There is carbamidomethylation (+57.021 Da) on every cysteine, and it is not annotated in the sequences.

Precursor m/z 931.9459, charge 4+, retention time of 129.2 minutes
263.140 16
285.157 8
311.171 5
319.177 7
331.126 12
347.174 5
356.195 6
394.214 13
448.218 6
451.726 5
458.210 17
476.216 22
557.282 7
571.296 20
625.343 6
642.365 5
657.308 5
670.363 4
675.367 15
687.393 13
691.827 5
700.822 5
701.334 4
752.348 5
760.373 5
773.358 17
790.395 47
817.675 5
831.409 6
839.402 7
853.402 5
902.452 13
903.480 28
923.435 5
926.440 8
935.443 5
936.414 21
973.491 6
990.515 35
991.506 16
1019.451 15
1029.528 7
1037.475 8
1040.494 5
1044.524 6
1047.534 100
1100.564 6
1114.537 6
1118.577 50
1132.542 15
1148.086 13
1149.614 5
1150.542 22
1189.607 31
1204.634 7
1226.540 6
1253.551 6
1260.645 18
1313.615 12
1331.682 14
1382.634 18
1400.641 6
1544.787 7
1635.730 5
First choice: AAGFEPEAYTLYSYAAM[+15.9949]QSIAAAAAAAGSIDTQEVAK
Confidence: 99%
Alternatives: none found
Bonds covered: 17 of 36
Ion assignments:
285.157,int AAAA
319.177,a4
347.174,b4
448.218,a5
458.210,b5-H2O
476.216,b5
675.367,y6
773.358,b8
790.395,y7
903.480,y8
936.414,b9
973.491,y9-NH3
990.515,y9
1019.451,b10-H2O
1029.528,y10-H2O
1047.534,y10
1100.564,y11-H2O
1118.577,y11
1132.542,b11-H2O
1150.542,b11
1189.607,y12
1260.645,y13
1313.615,b12
1331.682,y14
1382.634,b13-H2O
1400.641,b13
1544.787,y17

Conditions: Proteolysis was carried out with trypsin. The instrument in this experiment was Q Exactive.